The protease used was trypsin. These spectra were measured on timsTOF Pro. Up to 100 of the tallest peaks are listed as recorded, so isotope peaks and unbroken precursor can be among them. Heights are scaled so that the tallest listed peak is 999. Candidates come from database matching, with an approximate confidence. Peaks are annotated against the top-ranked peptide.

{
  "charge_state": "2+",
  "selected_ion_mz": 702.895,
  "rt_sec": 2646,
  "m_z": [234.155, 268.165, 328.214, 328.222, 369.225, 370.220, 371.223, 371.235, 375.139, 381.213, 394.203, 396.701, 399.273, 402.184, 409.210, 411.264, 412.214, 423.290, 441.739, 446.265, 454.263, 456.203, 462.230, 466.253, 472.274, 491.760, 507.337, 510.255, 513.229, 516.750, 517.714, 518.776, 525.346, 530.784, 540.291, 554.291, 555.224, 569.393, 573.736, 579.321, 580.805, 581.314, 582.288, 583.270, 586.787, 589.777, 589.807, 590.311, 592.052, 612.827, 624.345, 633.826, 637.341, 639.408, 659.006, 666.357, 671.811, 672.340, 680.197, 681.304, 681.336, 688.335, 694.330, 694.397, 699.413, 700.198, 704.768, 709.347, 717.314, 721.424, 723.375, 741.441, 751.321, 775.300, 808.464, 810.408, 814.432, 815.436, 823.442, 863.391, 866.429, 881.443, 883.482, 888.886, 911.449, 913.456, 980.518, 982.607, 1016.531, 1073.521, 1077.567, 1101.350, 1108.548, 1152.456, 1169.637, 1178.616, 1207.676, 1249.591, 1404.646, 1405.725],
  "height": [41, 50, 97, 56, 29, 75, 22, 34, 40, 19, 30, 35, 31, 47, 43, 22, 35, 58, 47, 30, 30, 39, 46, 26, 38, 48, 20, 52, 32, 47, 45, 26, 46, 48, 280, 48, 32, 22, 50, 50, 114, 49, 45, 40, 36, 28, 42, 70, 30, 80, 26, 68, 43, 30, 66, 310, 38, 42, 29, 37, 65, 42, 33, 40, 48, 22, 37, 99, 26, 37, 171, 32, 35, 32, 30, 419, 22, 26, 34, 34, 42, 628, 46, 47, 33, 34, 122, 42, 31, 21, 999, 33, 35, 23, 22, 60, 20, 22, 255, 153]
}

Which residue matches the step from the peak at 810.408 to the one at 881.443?
The observed gap, 71.035, agrees with the residue mass of alanine (A), 71.037.

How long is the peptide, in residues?
A total of 14 residues.

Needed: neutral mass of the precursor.
Taking the proton mass 1.00728 off the m/z and then multiplying by 2 gives 1403.775 Da.

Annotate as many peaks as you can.
y3 = 369.225, y6 = 666.357, y7 = 723.375, y8 = 810.408, y9 = 881.443, y10 = 980.518, y11 = 1077.567, y12 = 1178.616, y12(2+) = 589.807, b3 = 328.222, y8-H2O(2+) = 396.701, y11-NH3(2+) = 530.784, y12-H2O(2+) = 580.805, y13-H2O(2+) = 637.341, b8-H2O = 721.424, PVA internal = 268.165

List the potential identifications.
LLTPVASGPAEPPR (high)

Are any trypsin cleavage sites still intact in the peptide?
None were missed.

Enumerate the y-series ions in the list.
y3, y6, y7, y8, y9, y10, y11 and y12.